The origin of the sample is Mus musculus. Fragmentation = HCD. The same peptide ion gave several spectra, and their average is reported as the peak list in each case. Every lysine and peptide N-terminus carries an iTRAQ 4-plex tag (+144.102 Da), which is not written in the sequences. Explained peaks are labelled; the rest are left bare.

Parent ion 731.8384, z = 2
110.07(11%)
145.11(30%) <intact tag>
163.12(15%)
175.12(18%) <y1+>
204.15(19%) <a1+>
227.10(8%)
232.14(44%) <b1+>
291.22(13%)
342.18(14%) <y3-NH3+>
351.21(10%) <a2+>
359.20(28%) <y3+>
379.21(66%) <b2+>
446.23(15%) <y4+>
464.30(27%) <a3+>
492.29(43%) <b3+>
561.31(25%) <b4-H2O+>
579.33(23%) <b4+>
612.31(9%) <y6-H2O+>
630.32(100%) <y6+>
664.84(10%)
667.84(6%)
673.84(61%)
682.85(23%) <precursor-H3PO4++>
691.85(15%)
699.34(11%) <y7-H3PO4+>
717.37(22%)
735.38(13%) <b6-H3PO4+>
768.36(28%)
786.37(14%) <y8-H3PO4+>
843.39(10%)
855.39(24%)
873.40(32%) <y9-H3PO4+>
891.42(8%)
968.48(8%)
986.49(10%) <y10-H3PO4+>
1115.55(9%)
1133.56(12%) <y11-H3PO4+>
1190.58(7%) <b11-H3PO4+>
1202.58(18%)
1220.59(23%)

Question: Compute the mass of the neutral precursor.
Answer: Computed: 1461.662 Da. Method: (m/z − 1.00728) × 2.

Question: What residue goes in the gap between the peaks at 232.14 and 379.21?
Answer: gap=147.07; residue=phenylalanine (F); residue mass=147.07

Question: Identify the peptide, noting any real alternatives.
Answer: SFISSS(+79.97)PSSPSR, strong; SFISS(+79.97)SPSSPSR, very weak